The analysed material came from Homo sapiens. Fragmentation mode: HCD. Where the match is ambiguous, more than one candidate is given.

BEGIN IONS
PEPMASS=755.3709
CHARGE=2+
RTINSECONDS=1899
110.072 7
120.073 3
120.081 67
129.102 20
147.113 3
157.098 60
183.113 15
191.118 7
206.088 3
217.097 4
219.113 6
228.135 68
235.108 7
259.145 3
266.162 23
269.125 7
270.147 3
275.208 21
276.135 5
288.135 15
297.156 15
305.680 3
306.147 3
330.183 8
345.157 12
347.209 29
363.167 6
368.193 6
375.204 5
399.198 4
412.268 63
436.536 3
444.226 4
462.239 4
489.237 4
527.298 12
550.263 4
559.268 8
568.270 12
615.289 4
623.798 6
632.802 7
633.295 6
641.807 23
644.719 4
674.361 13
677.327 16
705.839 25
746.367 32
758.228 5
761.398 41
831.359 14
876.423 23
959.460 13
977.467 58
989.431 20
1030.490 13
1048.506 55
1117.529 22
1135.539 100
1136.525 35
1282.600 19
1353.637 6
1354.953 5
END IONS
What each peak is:
147.113 y1
275.208 y2
412.268 y3
527.298 y4
674.361 y5
761.398 y6
876.423 y7
977.467 y8
489.237 y8++
1048.506 y9
1135.539 y10
568.270 y10++
1282.600 y11
641.807 y11++
1353.637 y12
677.327 y12++
705.839 y13++
157.098 b2
228.135 b3
375.204 b4
462.239 b5
959.460 y8-H2O
1030.490 y9-H2O
1117.529 y10-H2O
559.268 y10-H2O++
632.802 y11-H2O++
633.295 y11-NH3++
444.226 b5-H2O
129.102 a2
347.209 a4
746.367 precursor-H2O++
191.118 int AF-CO
217.097 int FS-H2O
219.113 int AF
235.108 int FS
266.162 int HK
276.135 int GAF
288.135 int AFS-H2O
306.147 int AFS
363.167 int GAFS
110.072 immonium H
120.081 immonium F
Possible identities:
1) VGAFSATDSFDHKK | high
Modified residues: none
Chemical formula: C67H100N18O22
Share of listed intensity explained: 84%
Bond coverage: 13 of 13
Source protein: Parvalbumin alpha (PVALB, P20472)
Protein positions: 16-29
Protein's organism: Homo sapiens
Order not fixed by the main ion series: none